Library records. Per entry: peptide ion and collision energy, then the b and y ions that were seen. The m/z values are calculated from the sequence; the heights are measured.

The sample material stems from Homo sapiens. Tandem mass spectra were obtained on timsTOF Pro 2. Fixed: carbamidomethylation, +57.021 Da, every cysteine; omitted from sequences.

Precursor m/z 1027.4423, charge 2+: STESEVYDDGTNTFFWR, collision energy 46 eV
318.130 10000 (b(3))
1026.390 9741 (b(9))
405.162 5869 (b(4))
633.273 5356 (b(6))
911.363 5034 (b(8))
655.335 4968 (y(4))
1399.550 4902 (b(13))
796.336 4258 (b(7))
756.383 4128 (y(5))
361.198 3936 (y(2))
1028.495 3743 (y(8))
508.267 3354 (y(3))
1421.612 3032 (y(11))
1258.549 581 (y(10))

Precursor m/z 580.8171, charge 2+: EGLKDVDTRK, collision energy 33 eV
543.277 10000 (b(5))
404.262 9268 (y(3))
861.479 8779 (y(7))
733.384 6709 (y(6))
757.373 6099 (b(7))
618.357 5610 (y(5))
974.563 5122 (y(8))

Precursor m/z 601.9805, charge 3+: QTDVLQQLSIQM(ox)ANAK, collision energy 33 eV
339.666 10000 (y(6)(2+))
444.209 9427 (b(4))
813.410 8849 (b(7))
878.440 8271 (y(8))
396.208 7500 (y(7)(2+))
991.524 7307 (y(9))
685.352 6542 (b(6))
678.324 6156 (y(6))
550.265 5964 (y(5))
557.293 5771 (b(5))
230.114 4807 (b(2))
1119.583 3175 (y(10))
791.408 2885 (y(7))

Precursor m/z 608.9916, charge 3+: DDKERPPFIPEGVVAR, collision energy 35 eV
371.180 10000 (b(6)(2+))
1098.558 7266 (b(9))
985.474 6895 (b(8))
493.241 6646 (b(8)(2+))
549.783 6274 (b(9)(2+))
727.410 6089 (y(7))
501.314 5962 (y(5))
733.909 5405 (y(13)(2+))
444.293 4907 (y(4))
630.357 4658 (y(6))
840.494 4348 (y(8))
838.405 3975 (b(7))
364.208 3604 (y(7)(2+))
644.300 3167 (b(5))

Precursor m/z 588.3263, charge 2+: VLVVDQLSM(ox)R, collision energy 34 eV
765.356 10000 (y(6))
522.270 6191 (y(4))
864.424 5894 (y(7))
963.493 5664 (y(8))
409.186 5332 (y(3))
650.329 4636 (y(5))
213.160 3411 (b(2))
322.154 2020 (y(2))
312.228 1953 (b(3))
411.297 1920 (b(4))
526.324 1854 (b(5))
1076.577 1688 (y(9))
767.466 1523 (b(7))

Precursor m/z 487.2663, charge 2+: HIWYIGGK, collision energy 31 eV
770.398 10000 (b(6))
836.466 6455 (y(7))
723.382 6265 (y(6))
251.150 5947 (b(2))
374.240 5825 (y(4))
537.303 5571 (y(5))
827.420 4746 (b(7))
713.377 4241 (b(5))
600.293 3672 (b(4))
261.156 2595 (y(3))
437.230 1962 (b(3))

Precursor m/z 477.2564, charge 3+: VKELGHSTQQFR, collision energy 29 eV
537.278 10000 (y(9)(2+))
903.443 8687 (y(7))
665.847 6641 (y(11)(2+))
450.246 6558 (y(3))
601.799 5083 (y(10)(2+))
1073.549 4836 (y(9))
766.384 3853 (y(6))
578.305 3770 (y(4))
679.352 3525 (y(5))
960.465 3279 (y(8))
452.225 2705 (y(7)(2+))

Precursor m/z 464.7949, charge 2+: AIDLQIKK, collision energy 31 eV
857.545 10000 (y(7))
654.382 8672 (b(6))
413.239 6108 (b(4))
541.298 6016 (b(5))
629.434 5488 (y(5))
744.461 4424 (y(6))
516.350 797 (y(4))

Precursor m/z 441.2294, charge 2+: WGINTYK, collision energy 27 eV
695.372 10000 (y(6))
244.108 7720 (b(2))
310.176 5435 (y(2))
411.224 5303 (y(3))
638.351 4900 (y(5))
572.283 4363 (b(5))
525.267 2751 (y(4))

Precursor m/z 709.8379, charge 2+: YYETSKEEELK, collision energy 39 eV
1159.479 10000 (b(9))
260.197 9521 (y(2))
862.452 8560 (y(7))
1030.436 8462 (b(8))
963.499 7690 (y(8))
1092.542 3364 (y(9))

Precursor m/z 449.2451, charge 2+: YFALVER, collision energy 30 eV
304.162 10000 (y(2))
587.351 8896 (y(5))
734.420 5522 (y(6))
382.176 5293 (b(3))
311.139 4941 (b(2))
403.230 4827 (y(3))
516.314 3721 (y(4))

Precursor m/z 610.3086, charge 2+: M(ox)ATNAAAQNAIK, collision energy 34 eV
573.336 10000 (y(5))
1001.537 7485 (y(10))
320.127 7075 (b(3))
505.208 5986 (b(5))
331.234 5713 (y(3))
900.490 5376 (y(9))
219.080 4829 (b(2))
644.373 4829 (y(6))
715.410 4829 (y(7))
786.447 4421 (y(8))
576.245 3606 (b(6))
1072.575 681 (y(11))